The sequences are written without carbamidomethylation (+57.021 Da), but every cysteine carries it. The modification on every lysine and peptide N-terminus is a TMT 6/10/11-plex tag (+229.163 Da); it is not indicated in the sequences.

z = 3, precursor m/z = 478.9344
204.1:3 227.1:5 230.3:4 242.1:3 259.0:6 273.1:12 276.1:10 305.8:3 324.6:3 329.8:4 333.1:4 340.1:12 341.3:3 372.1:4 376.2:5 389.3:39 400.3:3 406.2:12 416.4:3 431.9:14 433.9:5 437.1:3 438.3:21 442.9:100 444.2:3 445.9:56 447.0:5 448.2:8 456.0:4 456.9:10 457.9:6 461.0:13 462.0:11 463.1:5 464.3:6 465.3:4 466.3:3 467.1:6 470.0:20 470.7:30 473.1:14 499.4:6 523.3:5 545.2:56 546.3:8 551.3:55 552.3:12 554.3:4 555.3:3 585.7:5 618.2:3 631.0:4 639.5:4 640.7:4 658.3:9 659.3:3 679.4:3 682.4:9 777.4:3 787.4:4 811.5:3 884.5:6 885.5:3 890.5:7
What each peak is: 448.2 y4+; 545.2 y5+ +P; 658.3 y6+ +L; 329.8 y6++; 787.4 y7+ +E; 884.5 y8+ +P; 442.9 y8++; 499.4 y9++ +L; 438.3 b2+ +AH; 551.3 b3+ +L; 276.1 b3++; 777.4 b5+ +PE; 389.3 b5++; 890.5 b6+ +L; 445.9 b6++; 523.3 a3+; 473.1 precursor-H2O+++; 546.3 y5+ M+1; 552.3 b3+ M+1; 659.3 y6+ M+1; 885.5 y8+ M+1
Assignment: AHLPELPSADR (confidence 99%)
Molecular formula: C60[13C]4H104N17[15N]O19 | Monoisotopic mass: 1433.7830 Da | Intensity explained: 61% | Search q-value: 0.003 | Species: Mus musculus | Order not shown by the fragments: A1-H2, S8-R11

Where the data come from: organism=Mus musculus. The proteins underwent trypsin digestion. For these measurements the instrument was Orbitrap Fusion Lumos and fragmentation was done by CID. The fragment scans are low resolution (about ±0.5 m/z).